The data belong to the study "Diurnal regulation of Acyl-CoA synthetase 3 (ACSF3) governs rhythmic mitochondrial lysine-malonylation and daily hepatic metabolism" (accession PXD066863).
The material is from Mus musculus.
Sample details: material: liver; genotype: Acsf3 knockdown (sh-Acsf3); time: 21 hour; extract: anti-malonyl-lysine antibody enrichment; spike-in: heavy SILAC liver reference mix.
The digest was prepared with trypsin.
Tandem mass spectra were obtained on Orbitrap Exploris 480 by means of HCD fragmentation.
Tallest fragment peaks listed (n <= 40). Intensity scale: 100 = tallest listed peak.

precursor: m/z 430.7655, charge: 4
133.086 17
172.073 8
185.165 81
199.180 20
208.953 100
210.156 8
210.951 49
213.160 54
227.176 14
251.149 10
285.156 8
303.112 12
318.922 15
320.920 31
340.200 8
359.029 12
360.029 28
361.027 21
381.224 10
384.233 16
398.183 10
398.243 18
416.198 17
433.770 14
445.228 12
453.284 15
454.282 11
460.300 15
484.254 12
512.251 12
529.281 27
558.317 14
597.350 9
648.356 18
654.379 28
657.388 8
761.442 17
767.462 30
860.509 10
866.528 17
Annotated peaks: {"y2 +GK[Label:13C(6)]": 210.156, "y4 +HL": 460.300, "y5 +H": 597.350, "y6 +G": 654.379, "y7 +L": 767.462, "y7 2+": 384.233, "y8 +V": 866.528, "y8 2+": 433.770, "b2 +LL": 227.176, "b4 +GN": 398.243, "b5 +M": 529.281, "b5-NH3": 512.251, "a2": 199.180, "LGN internal": 285.156, "GNM internal": 303.112, "LGNM internal": 416.198, "LGHH internal": 445.228}
Sequences that fit:
1. LLGNMIVIVLGHHLGK[Label:13C(6)], 99%
Modifications: a heavy SILAC label on K16
Calculated mass: 1719.0325 Da
Bond coverage: 9 of 15
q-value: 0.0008
Neutral mass: 1719.033 Da
Stretches of unproven order: G3-N4, I6-I8, H13-L14, G15-K16